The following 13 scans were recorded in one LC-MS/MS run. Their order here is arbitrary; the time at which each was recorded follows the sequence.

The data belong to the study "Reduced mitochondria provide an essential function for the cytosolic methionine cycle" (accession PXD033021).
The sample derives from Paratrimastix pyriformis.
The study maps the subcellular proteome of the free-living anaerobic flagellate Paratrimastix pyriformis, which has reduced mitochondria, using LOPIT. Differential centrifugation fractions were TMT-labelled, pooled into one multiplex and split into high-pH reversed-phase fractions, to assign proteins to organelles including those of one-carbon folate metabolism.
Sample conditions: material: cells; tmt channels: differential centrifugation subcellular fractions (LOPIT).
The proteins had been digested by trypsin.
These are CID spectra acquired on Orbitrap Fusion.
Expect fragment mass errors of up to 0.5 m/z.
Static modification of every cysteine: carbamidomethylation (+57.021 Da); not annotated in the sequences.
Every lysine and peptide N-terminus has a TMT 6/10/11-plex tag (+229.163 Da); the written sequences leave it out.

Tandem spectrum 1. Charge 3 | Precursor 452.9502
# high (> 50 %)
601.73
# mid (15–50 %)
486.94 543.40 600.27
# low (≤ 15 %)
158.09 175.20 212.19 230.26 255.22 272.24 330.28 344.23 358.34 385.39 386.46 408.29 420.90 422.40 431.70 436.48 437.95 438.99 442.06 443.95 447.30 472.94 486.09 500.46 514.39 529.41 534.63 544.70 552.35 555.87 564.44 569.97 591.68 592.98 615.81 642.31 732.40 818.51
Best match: QKQELPR [0.99]
Labelled peaks: y1 (175.20) | y2-NH3 (255.22) | y2 (272.24) | b1 (358.34) | y3 (385.39) | y3 13C (386.46) | b3^2 (422.40) | precursor-H2O^3 (447.30) | b4^2 (486.94) | y6^2 (500.46) | y4 (514.39) | b5^2 (543.40) | y5 (642.31)
Retention time: 42.6 min

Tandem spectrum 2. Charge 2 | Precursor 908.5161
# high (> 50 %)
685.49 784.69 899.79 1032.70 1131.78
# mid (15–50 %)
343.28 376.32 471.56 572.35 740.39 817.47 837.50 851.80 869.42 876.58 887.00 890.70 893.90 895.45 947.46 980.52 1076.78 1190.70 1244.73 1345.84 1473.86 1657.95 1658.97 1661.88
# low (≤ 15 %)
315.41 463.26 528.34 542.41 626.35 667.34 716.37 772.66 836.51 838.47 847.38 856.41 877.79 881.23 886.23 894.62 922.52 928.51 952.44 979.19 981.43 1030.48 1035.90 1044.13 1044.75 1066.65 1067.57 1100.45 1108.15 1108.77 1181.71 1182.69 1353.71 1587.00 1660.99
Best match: LQTLVYENYSK [0.99]
Labelled peaks: a1 (315.41) | b1 (343.28) | y1 (376.32) | y2 (463.26) | b2 (471.56) | b3 (572.35) | y3 (626.35) | b4-H2O (667.34) | b4 (685.49) | y4 (740.39) | b5 (784.69) | y5 (869.42) | precursor-H2O^2 (899.79) | b6 (947.46) | y6 (1032.70) | b7 (1076.78) | y7 (1131.78) | b8 (1190.70) | y8 (1244.73) | y9 (1345.84) | b9 (1353.71) | y10 (1473.86)
Retention time: 109.4 min

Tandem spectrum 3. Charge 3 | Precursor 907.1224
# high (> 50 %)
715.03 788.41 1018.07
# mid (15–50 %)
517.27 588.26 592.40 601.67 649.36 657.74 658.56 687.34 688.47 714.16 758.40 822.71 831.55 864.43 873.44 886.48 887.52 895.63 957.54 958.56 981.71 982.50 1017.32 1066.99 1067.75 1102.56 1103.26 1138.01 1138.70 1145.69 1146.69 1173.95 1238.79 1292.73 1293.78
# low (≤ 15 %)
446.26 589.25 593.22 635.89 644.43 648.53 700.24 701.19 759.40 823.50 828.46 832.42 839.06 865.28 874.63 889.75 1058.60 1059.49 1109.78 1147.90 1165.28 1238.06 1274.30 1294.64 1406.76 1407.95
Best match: EGIHCNCTLIFSTAQAVAAAEAR [0.99]
Labelled peaks: y4 (446.26) | y5 (517.27) | y6 (588.26) | y6 13C (589.25) | b9^2 (657.74) | y7 (687.34) | y7 13C (688.47) | y8 (758.40) | y8 13C (759.40) | b12^2 (831.55) | y9 (886.48) | y9 13C (887.52) | y10 (957.54) | b15^2 (981.71) | b16^2 (1017.32) | y11 (1058.60) | b17^2 (1066.99) | b19^2 (1138.01) | y12 (1145.69) | b21^2 (1238.06) | y13 (1292.73)
Retention time: 116.6 min

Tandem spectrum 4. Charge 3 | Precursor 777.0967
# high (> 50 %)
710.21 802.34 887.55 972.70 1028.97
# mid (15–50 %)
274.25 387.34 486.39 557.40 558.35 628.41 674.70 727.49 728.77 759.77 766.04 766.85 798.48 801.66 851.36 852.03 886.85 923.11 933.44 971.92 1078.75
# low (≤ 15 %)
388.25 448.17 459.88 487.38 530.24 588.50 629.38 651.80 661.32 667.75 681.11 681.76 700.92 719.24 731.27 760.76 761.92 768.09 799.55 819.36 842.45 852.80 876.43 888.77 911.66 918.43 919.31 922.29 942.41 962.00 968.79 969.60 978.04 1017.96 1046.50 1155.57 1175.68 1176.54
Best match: TTGGDTGVQEWGLAVAAVLVR [0.99]
Labelled peaks: y2 (274.25) | y3 (387.34) | y3 13C (388.25) | y4 (486.39) | y4 13C (487.38) | y5 (557.40) | y5 13C (558.35) | b10^2 (588.50) | y6 (628.41) | y6 13C (629.38) | b5 (661.32) | b12-H2O^2 (700.92) | b12^2 (710.21) | y7 (727.49) | y8 (798.48) | y8 13C (799.55) | b14^2 (802.34) | b7 (819.36) | b15-H2O^2 (842.45) | b15^2 (851.36) | b16^2 (886.85) | y9 (911.66) | b8 (918.43) | b8 13C (919.31) | b17^2 (922.29) | y10 (968.79) | y10 13C (969.60) | b18^2 (971.92) | b19^2 (1028.97) | b9 (1046.50) | b10 (1175.68) | b10 13C (1176.54)
Retention time: 162.5 min

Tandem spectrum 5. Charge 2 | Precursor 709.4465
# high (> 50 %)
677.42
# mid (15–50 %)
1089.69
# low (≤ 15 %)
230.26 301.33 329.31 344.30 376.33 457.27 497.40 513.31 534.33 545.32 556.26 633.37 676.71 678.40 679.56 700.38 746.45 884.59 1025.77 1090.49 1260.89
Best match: VPVM[Oxidation]LVGTK [0.99]
Labelled peaks: a1 (301.33) | b1 (329.31) | y1 (376.33) | a3 (497.40) | y3 (534.33) | y8^2 (545.32) | y4 (633.37) | precursor-H2O^2 (700.38) | b6 (884.59) | y8 (1089.69)
Retention time: 100.2 min

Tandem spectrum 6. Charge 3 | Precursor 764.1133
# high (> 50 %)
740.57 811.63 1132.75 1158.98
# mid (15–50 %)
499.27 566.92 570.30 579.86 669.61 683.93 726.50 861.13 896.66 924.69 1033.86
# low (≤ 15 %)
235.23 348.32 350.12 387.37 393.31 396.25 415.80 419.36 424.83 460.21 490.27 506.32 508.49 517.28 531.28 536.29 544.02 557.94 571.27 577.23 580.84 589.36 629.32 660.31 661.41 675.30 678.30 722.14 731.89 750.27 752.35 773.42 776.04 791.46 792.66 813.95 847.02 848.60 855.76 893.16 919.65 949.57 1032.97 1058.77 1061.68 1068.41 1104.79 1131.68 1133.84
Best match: YIATIGANVPHIAAVAPVQR [0.99]
Labelled peaks: b1 (393.31) | b6^2 (424.83) | y4 (499.27) | b2 (506.32) | b9^2 (566.92) | y5 (570.30) | y5 13C (571.27) | b3 (577.23) | y11^2 (579.86) | y6 (669.61) | b4 or y13-NH3^2 (678.30) | b11^2 (683.93) | y7 (740.57) | b13^2 (776.04) | b5 (791.46) | y8 or b14^2 (811.63) | b6 (848.60) | b15^2 (861.13) | y18^2 (893.16) | b16^2 (896.66) | b7 (919.65) | y9 (924.69) | y19^2 (949.57) | b8 (1033.86) | b19^2 (1058.77) | y10 (1061.68) | a9 (1104.79) | b9 (1132.75) | b9 13C (1133.84) | y11 (1158.98)
Retention time: 112.8 min

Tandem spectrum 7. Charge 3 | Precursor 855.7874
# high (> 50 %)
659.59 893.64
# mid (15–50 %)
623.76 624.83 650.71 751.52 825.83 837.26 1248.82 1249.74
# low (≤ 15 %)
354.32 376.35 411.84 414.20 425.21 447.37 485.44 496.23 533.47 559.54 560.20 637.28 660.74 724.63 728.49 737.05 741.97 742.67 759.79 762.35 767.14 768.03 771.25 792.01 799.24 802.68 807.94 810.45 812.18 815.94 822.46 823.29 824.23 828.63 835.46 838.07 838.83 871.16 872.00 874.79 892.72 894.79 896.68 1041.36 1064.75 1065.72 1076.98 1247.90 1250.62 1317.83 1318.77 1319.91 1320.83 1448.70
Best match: QQHQAAPQQAPSPAAPGSVAPAAR [0.99]
Labelled peaks: b4^2 (376.35) | b5^2 (411.84) | b6^2 (447.37) | y5 (485.44) | y14^2 (624.83) | b10^2 (659.59) | y16^2 (724.63) | y8 (728.49) | b12-H2O^2 (742.67) | b4 or b12^2 (751.52) | b5 (822.46) | y9 (825.83) | b14^2 (835.46) | y18^2 (837.26) | b15^2 (871.16) | b6 (893.64) | b6 13C (894.79) | y10 (896.68) | y12 (1064.75) | b20^2 (1076.98) | y14 (1248.82) | y14 13C (1249.74) | b10 (1317.83) | b10 13C (1318.77) | y15 (1319.91) | y15 13C (1320.83)
Retention time: 54.1 min

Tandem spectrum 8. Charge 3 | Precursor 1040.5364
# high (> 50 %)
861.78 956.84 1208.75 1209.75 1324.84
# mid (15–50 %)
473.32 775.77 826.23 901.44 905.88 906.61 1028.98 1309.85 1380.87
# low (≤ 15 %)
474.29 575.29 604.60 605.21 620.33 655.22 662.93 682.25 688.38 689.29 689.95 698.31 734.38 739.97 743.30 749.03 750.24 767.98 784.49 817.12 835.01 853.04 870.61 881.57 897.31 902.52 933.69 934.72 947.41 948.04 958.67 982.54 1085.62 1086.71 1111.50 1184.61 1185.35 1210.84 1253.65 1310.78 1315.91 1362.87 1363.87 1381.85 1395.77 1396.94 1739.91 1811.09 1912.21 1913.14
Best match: EESPAGTPSPAAATATAATPETFNFPK [0.99]
Labelled peaks: y2 (473.32) | y2 13C (474.29) | b3 (575.29) | y8^2 (605.21) | y3 (620.33) | y4 (734.38) | b14-H2O^2 (739.97) | b5 (743.30) | b14^2 (749.03) | b15-H2O^2 (775.77) | b15^2 (784.49) | b16-H2O^2 (826.23) | b16^2 (835.01) | b17-H2O^2 (861.78) | b17^2 (870.61) | y5 (881.57) | b18-H2O^2 (897.31) | b7 (901.44) | b7 13C (902.52) | b18^2 (905.88) | b19^2 (956.84) | y6 (982.54) | b9 (1085.62) | b9 13C (1086.71) | y8 (1208.75) | y8 13C (1209.75) | b11 (1253.65) | y9 (1309.85) | y9 13C (1310.78) | b12 (1324.84) | y10-H2O (1362.87) | y10-H2O 13C (1363.87) | y10 (1380.87) | y10 13C (1381.85) | b13 (1395.77) | b13 13C (1396.94) | b17 (1739.91) | b18 (1811.09) | b19 (1912.21) | b19 13C (1913.14)
Retention time: 118.6 min

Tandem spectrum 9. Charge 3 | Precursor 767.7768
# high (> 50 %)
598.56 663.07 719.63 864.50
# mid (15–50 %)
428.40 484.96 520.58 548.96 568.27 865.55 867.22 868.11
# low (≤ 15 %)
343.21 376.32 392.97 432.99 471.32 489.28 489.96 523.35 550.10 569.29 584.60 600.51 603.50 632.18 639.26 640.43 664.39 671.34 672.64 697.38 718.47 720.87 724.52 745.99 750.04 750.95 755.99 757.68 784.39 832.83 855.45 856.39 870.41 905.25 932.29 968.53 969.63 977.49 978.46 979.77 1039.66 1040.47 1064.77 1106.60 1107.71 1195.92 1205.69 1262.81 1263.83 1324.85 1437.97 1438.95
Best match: EVAAALALAGVELPQAPQPAR [0.99]
Labelled peaks: y3 (343.21) | b7^2 (428.40) | y8^2 (432.99) | y4 (471.32) | b8^2 (484.96) | b9^2 (520.58) | b10^2 (548.96) | y5 (568.27) | y5 13C (569.29) | b11^2 (598.56) | b4 (600.51) | y11^2 (603.50) | y6 (639.26) | y6 13C (640.43) | b12^2 (663.07) | b5 (671.34) | b13^2 (719.63) | b6 (784.39) | b7 (855.45) | y8 (864.50) | y8 13C (865.55) | b16^2 (867.22) | b8 (968.53) | y9 (977.49) | y9 13C (978.46) | b9 (1039.66) | y10 (1106.60) | b11 (1195.92) | y11 (1205.69) | y12 (1262.81) | y12 13C (1263.83) | b12 (1324.85) | b13 (1437.97) | b13 13C (1438.95)
Retention time: 146.4 min

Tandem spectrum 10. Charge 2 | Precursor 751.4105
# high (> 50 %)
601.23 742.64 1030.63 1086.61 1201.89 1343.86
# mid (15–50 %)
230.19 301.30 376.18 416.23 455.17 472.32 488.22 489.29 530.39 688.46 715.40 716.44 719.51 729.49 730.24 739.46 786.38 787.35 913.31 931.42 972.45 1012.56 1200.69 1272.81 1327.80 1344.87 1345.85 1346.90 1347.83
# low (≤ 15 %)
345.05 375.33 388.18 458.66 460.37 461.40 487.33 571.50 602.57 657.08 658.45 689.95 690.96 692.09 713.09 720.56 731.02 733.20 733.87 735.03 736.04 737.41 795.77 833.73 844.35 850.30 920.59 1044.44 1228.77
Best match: WNWAGSVPTVR [0.99]
Labelled peaks: y3 (375.33) | a1 (388.18) | b1 (416.23) | y4 (472.32) | b2 (530.39) | y5 (571.50) | y6 (658.45) | a3 (688.46) | y7 (715.40) | precursor-H2O^2 (742.64) | y8 (786.38) | b5 (844.35) | b6 (931.42) | y9 (972.45) | b7-H2O (1012.56) | b7 (1030.63) | y10 (1086.61) | a9 (1200.69) | b9 (1228.77) | b10 (1327.80)
Retention time: 113.0 min

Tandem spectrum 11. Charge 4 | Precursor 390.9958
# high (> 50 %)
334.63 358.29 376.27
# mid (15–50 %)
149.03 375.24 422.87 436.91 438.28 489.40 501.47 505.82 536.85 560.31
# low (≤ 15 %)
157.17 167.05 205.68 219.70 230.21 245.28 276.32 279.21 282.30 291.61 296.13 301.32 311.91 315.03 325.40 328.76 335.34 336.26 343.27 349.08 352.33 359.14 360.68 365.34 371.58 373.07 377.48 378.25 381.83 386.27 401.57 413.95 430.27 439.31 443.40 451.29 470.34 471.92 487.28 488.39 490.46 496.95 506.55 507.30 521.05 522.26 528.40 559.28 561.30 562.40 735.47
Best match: AHLALHEALK [0.99]
Labelled peaks: b2^2 (219.70) | y2^2 (245.28) | b6^3 (291.61) | b1 (301.32) | b7^3 (334.63) | y1-H2O or b8^3 (358.29) | y8^3 (375.24) | y1 (376.27) | y5^2 (413.95) | b6^2 (436.91) | b2 (438.28) | b2 13C (439.31) | y6^2 (470.34) | y2 (489.40) | y2 13C (490.46) | b7^2 (501.47) | y7^2 (505.82) | b8^2 (536.85) | y3 (560.31) | y3 13C (561.30) | y8^2 (562.40) | b5 (735.47)
Retention time: 63.7 min

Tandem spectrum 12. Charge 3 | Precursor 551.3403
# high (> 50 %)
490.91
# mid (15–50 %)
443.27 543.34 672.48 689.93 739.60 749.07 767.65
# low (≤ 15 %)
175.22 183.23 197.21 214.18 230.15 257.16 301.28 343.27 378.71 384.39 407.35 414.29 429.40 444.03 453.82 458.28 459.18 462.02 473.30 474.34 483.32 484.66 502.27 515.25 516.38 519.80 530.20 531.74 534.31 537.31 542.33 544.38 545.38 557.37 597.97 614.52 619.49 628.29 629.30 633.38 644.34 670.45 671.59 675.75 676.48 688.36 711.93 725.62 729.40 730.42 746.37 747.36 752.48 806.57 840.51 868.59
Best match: ALEEGRPIVALVR [0.99]
Labelled peaks: y1 (175.22) | b1 (301.28) | y7^2 (384.39) | b2 (414.29) | b6^2 (443.27) | y4 (458.28) | y9^2 (490.91) | b3 (543.34) | b3 13C (544.38) | y5 (557.37) | b9^2 (597.97) | b10^2 (633.38) | y6 (670.45) | b4 (672.48) | y12^2 (676.48) | b11^2 (689.93) | b5 (729.40) | b5 13C (730.42) | b12^2 (739.60) | y7 (767.65)
Retention time: 91.4 min

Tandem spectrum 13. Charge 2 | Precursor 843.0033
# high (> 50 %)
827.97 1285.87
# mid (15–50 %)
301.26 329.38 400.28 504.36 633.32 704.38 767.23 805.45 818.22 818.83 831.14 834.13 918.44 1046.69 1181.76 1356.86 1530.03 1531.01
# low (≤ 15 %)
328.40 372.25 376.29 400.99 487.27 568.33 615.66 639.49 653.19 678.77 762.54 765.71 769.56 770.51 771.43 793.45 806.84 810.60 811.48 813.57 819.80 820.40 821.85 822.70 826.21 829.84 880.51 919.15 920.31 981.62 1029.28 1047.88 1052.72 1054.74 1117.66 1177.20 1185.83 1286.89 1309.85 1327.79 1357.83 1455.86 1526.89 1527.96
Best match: VAPAAQLTAEQK [0.99]
Labelled peaks: a1 (301.26) | b1 (329.38) | a2 (372.25) | y1 (376.29) | b2 (400.28) | y2-NH3 (487.27) | y2 (504.36) | b4 (568.33) | y3 (633.32) | b5 (639.49) | y4 (704.38) | b6 (767.23) | y5 (805.45) | precursor-H2O^2 (834.13) | b7 (880.51) | y6 (918.44) | b8 (981.62) | y7 (1046.69) | y7 13C (1047.88) | b9 (1052.72) | y8 (1117.66) | b10 (1181.76) | y10 (1285.87) | y10 13C (1286.89) | b11 (1309.85) | y11 (1356.86) | y11 13C (1357.83)
Retention time: 81.7 min